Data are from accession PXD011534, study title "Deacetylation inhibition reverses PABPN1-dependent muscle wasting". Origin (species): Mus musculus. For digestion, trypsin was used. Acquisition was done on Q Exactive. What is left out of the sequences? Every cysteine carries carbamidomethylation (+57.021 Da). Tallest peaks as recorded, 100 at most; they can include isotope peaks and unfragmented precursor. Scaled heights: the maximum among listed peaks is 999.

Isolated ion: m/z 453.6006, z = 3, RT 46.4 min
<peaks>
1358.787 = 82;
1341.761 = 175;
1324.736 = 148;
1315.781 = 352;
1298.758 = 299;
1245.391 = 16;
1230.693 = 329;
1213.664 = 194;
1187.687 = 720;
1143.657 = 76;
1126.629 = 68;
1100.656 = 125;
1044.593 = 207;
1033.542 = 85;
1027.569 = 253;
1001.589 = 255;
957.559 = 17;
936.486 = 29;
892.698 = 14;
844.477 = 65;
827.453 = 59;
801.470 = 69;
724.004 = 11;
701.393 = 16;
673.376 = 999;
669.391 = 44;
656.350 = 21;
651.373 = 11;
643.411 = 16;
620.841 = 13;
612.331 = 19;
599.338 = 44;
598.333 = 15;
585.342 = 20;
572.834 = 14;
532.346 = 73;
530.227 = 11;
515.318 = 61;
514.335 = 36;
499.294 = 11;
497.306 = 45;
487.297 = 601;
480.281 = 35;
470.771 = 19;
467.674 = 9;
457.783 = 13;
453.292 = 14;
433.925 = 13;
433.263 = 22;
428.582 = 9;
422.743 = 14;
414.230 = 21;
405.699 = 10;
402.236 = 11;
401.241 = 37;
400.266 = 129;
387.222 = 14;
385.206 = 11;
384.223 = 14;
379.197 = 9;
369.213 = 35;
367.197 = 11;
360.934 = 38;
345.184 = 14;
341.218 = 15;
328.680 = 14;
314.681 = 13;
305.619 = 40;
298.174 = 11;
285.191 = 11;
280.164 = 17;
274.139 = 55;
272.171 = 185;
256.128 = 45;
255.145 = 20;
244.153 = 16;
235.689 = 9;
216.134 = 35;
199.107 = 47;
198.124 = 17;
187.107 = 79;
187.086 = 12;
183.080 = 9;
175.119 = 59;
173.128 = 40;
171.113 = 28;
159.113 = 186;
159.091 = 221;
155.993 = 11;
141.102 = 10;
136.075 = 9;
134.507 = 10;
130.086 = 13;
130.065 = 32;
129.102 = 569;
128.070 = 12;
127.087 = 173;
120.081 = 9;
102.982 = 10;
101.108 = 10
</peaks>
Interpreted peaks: 175.12 y1 +R, 272.17 y2 +P, 400.27 y3 +K, 487.30 y4 +S, 244.15 y4++, 673.38 y5 +W, 844.48 y6 +K[Carbamyl], 422.74 y6++, 957.56 y7 +L, 1044.59 y8 +S, 1143.66 y9 +V, 1230.69 y10 +S, 216.13 b2 +KS, 402.24 b4 +VS, 515.32 b5 +L, 255.15 y2-NH3, 656.35 y5-NH3, 328.68 y5-NH3++, 827.45 y6-NH3, 414.23 y6-NH3++, 470.77 y7-NH3++, 1027.57 y8-NH3, 1126.63 y9-NH3, 1213.66 y10-NH3, 198.12 b2-H2O, 199.11 b2-NH3, 298.17 b3-NH3, 384.22 b4-H2O, 385.21 b4-NH3, 497.31 b5-H2O, 669.39 b6-NH3, 101.11 a1, 1358.79 prec, 159.11 internal SV-CO, 187.11 internal SV, 256.13 internal SVS-H2O, 274.14 internal SVS, 285.19 internal LK[Carbamyl], 387.22 internal SVSL, 159.09 Imm-W
Peptide call: KSVSLK[Carbamyl]WSKPR
Chance of being right: 0.90
Formula: C61H103N19O16
Mass error: -2.2 ppm
Intensity explained: 53%
Order not fixed by the main ion series: none